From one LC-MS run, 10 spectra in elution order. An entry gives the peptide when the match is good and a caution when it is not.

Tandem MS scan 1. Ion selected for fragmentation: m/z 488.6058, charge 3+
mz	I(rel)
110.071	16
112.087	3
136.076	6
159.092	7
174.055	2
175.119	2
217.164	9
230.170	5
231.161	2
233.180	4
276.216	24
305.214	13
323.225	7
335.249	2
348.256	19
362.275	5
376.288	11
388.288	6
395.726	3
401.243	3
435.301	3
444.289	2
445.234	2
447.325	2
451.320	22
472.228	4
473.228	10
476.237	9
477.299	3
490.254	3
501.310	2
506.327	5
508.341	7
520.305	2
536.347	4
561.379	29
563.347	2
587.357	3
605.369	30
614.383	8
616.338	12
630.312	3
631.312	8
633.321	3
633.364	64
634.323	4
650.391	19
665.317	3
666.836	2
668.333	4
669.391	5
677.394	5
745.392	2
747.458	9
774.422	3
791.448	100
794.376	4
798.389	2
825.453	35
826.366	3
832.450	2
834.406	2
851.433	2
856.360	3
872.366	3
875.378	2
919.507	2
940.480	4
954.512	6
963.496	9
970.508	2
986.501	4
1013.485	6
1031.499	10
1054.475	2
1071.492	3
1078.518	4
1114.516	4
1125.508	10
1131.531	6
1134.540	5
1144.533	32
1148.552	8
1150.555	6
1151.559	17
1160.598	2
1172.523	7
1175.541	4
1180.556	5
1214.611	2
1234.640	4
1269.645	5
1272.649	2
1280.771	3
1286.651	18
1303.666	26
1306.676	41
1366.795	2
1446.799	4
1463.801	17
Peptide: unknown

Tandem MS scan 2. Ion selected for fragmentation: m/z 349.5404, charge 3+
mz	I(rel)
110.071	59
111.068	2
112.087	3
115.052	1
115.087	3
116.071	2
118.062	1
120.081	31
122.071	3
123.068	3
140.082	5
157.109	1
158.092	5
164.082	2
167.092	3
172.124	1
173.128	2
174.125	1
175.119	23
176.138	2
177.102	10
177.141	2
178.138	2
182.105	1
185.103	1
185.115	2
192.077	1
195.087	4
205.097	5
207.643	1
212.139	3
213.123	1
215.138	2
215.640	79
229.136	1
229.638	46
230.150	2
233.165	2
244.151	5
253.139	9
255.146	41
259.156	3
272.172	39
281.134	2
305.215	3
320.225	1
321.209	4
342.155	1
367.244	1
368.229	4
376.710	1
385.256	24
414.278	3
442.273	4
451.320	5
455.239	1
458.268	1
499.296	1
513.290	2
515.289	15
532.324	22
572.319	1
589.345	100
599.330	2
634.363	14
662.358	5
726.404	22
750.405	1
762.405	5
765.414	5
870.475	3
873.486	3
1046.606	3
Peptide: [+304.2071]-GGWGLPR (75%)
Annotated peaks: 112.087 [immonium R-NH3]; 157.109 [y1-H2O+]; 158.092 [y1-NH3+]; 175.119 [y1+]; 255.146 [y2-NH3+]; 272.172 [y2+]; 305.215 [whole tag]; 367.244 [y3-H2O+]; 368.229 [y3-NH3+]; 385.256 [y3+]; 442.273 [y4+]; 634.363 [a4+]; 662.358 [b4+]; 1046.606 [p+]

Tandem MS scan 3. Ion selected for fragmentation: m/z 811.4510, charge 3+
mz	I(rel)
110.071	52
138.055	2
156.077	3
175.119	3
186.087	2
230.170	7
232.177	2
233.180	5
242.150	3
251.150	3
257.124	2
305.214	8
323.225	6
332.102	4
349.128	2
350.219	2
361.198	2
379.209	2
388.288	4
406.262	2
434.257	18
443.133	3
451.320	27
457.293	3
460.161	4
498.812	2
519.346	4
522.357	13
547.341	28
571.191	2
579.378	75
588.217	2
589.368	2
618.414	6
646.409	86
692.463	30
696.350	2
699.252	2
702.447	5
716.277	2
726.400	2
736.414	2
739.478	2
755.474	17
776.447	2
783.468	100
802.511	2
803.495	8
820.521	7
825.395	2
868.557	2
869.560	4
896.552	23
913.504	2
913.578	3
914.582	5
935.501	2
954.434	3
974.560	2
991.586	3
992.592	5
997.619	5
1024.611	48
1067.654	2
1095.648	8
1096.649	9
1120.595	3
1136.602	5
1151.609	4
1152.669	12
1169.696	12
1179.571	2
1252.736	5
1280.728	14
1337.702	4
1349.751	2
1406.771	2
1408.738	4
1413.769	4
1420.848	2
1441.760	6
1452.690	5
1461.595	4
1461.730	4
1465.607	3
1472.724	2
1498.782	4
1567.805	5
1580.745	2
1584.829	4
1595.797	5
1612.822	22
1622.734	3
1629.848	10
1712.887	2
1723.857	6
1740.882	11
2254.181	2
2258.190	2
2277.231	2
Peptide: [+304.2071]-EEGRSRTEYLSQLQK[+304.2071] (90%) / [+304.2071]-EIVHLQAGQC[+57.0215]GNQIGAK[+304.2071] picked at isotope +1 (5%)
Annotated peaks for the first candidate: 305.214 [whole tag]; 406.262 [a1+]; 434.257 [b1+]; 451.320 [y1+]; 579.378 [y2+]; 692.463 [y3+]; 776.447 [y10-H2O++]; 802.511 [y4-H2O+]; 803.495 [y4-NH3+]; 820.521 [y4+]; 1120.595 [b7+]; 1584.829 [a11+]; 1595.797 [b11-NH3+]; 1612.822 [b11+]; 1712.887 [a12+]; 1723.857 [b12-NH3+]; 1740.882 [b12+]
Likely co-fragmented peptide: [+304.2071]-EIVHIQAGQC[+57.0215]GNQIGAK[+304.2071], charge 3, m/z 811.12; its peaks: 522.357 [y2+]; 547.341 [b2+]; 646.409 [b3+]; 783.468 [b4+]; 896.552 [b5+]; 991.586 [y7+]; 1024.611 [b6+]; 1095.648 [b7+]; 1151.609 [y8+]; 1152.669 [b8+]; 1280.728 [b9+]

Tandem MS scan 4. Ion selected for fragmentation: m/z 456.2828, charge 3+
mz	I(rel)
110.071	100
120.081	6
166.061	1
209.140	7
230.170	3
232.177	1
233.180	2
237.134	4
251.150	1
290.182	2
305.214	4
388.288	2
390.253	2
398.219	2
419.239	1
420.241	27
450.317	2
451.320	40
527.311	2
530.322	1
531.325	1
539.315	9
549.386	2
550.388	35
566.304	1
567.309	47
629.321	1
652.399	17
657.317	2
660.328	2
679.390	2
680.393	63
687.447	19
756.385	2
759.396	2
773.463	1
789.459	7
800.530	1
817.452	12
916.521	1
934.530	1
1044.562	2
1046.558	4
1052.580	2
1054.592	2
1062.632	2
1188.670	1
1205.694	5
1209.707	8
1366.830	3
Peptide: no reliable match

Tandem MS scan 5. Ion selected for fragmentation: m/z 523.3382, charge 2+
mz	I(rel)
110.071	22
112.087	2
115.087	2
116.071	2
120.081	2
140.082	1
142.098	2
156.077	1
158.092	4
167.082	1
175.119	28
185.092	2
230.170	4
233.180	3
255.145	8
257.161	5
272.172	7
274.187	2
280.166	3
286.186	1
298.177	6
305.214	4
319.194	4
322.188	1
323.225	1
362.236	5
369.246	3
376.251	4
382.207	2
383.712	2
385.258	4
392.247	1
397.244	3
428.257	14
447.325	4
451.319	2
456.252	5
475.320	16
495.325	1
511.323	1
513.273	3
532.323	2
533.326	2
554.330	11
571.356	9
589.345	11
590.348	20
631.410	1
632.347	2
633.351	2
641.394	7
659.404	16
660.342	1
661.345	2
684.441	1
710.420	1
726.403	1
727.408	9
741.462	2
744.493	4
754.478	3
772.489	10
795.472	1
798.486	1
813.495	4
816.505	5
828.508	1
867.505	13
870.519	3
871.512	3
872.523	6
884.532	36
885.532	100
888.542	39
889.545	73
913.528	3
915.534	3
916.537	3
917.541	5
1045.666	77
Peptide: [+304.2071]-GIPSIVR (65%)
Annotated peaks: 112.087 [immonium R-NH3]; 158.092 [y1-NH3+]; 175.119 [y1+]; 257.161 [y2-NH3+]; 274.187 [y2+]; 305.214 [whole tag]; 362.236 [b1+]; 447.325 [a2+]; 475.320 [b2+]; 554.330 [y5-NH3+]; 571.356 [y5+]; 631.410 [a4+]; 641.394 [b4-H2O+]; 659.404 [b4+]; 684.441 [y6+]; 744.493 [a5+]; 754.478 [b5-H2O+]; 772.489 [b5+]; 1045.666 [p+]

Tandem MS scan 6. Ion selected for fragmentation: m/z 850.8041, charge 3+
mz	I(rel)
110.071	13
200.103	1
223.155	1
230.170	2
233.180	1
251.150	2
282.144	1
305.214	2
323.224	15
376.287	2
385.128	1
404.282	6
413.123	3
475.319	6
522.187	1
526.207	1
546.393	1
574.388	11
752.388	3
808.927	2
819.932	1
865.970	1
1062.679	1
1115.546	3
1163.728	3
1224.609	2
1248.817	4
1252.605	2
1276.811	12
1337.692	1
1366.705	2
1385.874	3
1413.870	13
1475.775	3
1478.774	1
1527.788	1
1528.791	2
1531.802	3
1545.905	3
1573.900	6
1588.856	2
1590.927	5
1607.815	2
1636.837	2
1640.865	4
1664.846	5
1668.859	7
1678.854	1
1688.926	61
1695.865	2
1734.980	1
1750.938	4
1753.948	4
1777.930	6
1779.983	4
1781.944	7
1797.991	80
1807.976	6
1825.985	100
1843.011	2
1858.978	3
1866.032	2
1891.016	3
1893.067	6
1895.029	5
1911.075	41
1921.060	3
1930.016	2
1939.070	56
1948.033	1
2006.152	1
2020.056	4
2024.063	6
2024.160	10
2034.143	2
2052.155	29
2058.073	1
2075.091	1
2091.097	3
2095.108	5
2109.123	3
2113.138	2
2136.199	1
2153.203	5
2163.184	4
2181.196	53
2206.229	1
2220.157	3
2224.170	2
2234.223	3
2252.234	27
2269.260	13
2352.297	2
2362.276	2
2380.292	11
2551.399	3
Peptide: no confident match

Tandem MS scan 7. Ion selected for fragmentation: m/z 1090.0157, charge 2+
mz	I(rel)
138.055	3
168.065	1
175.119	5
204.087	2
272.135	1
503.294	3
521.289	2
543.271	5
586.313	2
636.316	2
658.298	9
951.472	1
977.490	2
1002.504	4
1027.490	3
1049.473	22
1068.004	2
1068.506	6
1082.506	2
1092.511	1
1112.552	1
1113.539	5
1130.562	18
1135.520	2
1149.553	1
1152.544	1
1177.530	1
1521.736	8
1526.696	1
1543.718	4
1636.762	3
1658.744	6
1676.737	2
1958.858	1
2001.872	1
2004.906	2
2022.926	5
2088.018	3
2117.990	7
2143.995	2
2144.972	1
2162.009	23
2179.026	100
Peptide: none found

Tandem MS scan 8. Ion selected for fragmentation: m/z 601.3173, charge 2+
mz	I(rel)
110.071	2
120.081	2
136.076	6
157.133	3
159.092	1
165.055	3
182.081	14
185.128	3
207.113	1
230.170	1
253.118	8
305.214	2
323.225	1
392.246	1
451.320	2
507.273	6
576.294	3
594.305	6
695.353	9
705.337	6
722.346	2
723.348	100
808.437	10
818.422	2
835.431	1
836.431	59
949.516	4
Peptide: unassigned

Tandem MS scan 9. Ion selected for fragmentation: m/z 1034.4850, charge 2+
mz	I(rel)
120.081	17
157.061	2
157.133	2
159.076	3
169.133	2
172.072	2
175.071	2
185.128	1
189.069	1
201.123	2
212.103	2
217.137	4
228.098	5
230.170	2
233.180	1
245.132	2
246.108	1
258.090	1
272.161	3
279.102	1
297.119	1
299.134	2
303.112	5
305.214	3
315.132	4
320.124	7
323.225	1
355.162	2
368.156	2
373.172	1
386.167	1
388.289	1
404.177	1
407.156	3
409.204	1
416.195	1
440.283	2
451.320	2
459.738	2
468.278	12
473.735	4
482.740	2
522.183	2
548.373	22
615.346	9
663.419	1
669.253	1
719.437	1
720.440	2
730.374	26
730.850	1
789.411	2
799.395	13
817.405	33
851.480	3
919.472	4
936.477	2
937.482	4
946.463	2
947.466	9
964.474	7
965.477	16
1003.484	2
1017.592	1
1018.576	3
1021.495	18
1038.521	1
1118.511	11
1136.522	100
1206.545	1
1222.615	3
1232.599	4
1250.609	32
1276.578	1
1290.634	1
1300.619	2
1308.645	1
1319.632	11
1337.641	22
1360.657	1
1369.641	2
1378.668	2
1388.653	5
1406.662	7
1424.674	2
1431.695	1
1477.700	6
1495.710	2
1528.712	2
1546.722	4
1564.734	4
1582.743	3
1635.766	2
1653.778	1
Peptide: unknown

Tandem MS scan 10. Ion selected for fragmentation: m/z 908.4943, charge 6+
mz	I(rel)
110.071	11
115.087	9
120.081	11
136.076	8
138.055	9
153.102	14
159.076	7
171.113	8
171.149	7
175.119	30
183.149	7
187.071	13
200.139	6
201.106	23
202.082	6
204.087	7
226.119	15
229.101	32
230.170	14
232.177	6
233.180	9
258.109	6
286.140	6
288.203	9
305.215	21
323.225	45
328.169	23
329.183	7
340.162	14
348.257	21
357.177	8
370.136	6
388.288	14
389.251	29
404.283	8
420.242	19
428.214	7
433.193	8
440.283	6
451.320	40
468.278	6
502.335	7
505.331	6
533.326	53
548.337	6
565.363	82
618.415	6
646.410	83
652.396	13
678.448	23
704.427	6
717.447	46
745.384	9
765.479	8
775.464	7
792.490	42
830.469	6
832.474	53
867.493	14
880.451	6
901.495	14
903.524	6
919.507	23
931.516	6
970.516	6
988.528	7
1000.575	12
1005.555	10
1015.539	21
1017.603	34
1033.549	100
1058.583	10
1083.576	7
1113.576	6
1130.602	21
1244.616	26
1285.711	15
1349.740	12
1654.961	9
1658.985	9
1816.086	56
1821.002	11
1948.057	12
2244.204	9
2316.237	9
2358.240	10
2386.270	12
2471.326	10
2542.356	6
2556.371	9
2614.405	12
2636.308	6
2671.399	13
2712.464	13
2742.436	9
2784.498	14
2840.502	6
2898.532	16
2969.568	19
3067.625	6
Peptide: no confident match

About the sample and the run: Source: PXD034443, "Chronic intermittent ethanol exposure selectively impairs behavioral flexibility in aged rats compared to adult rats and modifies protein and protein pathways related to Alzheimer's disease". The origin of the sample is Rattus norvegicus. Sample conditions: material: hippocampus; time: aged (70 weeks old at start); tmt mix: ethanol gavage and water gavage rats; fraction: 10. Cleaved with trypsin. Instrument used: Q Exactive HF.